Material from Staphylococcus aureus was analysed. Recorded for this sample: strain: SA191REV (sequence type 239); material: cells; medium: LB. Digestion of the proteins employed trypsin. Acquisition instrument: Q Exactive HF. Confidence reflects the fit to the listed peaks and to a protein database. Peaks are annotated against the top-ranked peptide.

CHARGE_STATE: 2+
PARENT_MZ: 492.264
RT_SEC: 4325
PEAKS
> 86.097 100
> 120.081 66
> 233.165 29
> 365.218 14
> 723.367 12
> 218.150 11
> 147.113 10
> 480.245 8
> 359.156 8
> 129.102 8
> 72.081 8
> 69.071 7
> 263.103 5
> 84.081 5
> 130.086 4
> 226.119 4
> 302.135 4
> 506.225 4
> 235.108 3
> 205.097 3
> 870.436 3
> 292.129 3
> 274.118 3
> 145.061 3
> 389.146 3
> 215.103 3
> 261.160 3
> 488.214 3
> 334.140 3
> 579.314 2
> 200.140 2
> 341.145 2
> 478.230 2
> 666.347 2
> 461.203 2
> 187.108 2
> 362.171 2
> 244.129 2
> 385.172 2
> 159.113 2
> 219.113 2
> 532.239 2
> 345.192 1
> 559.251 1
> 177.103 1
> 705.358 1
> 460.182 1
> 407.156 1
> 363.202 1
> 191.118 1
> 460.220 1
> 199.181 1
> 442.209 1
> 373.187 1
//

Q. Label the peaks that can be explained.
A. 147.113 = y1; 218.150 = y2; 365.218 = y3; 480.245 = y4; 579.314 = y5; 666.347 = y6; 723.367 = y7; 870.436 = y8; 261.160 = b2; 129.102 = y1-H2O; 130.086 = y1-NH3; 200.140 = y2-H2O; 705.358 = y7-H2O; 233.165 = a2; 145.061 = int GS; 159.113 = int SV-CO; 177.103 = int FG-CO; 187.108 = int SV; 191.118 = int FA-CO; 205.097 = int FG; 215.103 = int VD; 219.113 = int FA; 226.119 = int GSV-H2O; 235.108 = int DF-CO; 244.129 = int GSV; 263.103 = int DF; 274.118 = int FGS-H2O; 292.129 = int FGS; 302.135 = int SVD; 334.140 = int DFA; 359.156 = int GSVD; 362.171 = int VDF; 72.081 = V immonium; 84.081 = K-NH3 immonium; 86.097 = L/I immonium; 120.081 = F immonium

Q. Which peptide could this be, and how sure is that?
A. IFGSVDFAK (near certain, 99%)